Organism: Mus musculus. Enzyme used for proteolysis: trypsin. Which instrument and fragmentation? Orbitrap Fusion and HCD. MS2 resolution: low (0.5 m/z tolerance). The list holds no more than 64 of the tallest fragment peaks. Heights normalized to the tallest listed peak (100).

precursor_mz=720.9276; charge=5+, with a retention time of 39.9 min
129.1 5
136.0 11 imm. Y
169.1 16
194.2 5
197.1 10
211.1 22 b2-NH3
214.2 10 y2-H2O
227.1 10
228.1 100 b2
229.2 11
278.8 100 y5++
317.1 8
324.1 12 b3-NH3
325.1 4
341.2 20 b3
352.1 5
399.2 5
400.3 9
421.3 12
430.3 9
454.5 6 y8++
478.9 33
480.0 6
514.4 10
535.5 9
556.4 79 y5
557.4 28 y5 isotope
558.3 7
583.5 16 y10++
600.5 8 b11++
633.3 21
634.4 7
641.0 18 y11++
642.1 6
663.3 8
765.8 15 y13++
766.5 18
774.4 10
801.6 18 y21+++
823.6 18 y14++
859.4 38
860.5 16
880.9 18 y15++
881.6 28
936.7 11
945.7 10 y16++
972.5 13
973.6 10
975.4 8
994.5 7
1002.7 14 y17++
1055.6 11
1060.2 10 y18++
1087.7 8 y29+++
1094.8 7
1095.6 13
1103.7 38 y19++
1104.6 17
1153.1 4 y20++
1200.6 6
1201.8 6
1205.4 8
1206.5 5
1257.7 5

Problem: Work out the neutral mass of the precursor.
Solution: 3599.602 Da = 5 × (m/z − 1.00728).

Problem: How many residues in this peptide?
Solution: Length: 32 residues.

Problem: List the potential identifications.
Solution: VQIPVSHPDPEPVSDNEDDSYDEEVHDPRAGR - confident, 99%

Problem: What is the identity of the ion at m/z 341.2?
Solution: What appears at m/z 341.2 is b3, namely the first 3 residues (VQI), charge 1+.

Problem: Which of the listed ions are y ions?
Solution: y5, y8, y10, y11, y13, y14, y15, y16, y17, y18, y19, y20, y21 and y29.